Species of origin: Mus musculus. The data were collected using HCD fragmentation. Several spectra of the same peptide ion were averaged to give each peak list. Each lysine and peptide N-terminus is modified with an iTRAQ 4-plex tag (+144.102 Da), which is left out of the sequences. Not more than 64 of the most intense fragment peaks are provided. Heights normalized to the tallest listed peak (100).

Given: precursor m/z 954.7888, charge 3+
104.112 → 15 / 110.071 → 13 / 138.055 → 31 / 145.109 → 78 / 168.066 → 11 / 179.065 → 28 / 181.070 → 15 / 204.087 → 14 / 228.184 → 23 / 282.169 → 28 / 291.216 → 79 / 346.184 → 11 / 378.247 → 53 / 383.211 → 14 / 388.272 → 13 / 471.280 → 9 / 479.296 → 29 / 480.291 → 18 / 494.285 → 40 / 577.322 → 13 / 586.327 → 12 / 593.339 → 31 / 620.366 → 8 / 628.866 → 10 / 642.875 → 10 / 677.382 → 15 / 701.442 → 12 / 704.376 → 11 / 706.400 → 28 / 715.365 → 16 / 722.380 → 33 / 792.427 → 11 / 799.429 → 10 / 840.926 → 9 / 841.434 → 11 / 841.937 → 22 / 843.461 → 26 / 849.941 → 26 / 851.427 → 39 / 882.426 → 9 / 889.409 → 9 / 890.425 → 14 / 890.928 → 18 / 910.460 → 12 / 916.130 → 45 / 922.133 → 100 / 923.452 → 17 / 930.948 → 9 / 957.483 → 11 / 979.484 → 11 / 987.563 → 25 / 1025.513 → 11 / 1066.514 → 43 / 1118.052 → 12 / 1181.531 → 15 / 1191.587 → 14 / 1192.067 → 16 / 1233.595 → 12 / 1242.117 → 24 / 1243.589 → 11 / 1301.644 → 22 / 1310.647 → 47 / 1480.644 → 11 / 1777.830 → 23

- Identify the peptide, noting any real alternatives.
  HTFGQKPSLS(ph)TEDSQEENTSK, probability 0.90

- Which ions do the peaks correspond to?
  922.133 parent-H3PO4 3+ | 291.216 y1 | 145.109 whole tag | 378.247 y2 | 1066.514 y8 | 494.285 b6 2+ | 851.427 y6 | 722.380 y5 | 593.339 y4 | 479.296 y3 | 282.169 b1 | 849.941 b13-H3PO4 2+ | 987.563 b6 | 1242.117 y20-H3PO4 2+ | 1777.830 y15-H3PO4 | 480.291 y3 isotope | 715.365 b5 | 677.382 b10-H3PO4 2+ | 1191.587 y19-H3PO4 2+ | 577.322 b8-H2O 2+ | 110.071 imm(H) | 1118.052 y18-H3PO4 2+ | 586.327 b8 2+ | 1025.513 y16-H3PO4 2+ | 1480.644 y12-H3PO4 | 704.376 y5-H2O | 957.483 b15-H3PO4 2+ | 792.427 b12-H3PO4 2+ | 979.484 y7 | 642.875 b9 2+ | 889.409 y15-H3PO4 2+

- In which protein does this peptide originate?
  FYN-binding protein 1 (Fyb1, O35601), residues 194 to 214.

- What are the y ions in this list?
  y1, y2, y3, y4, y5, y6, y7 and y8.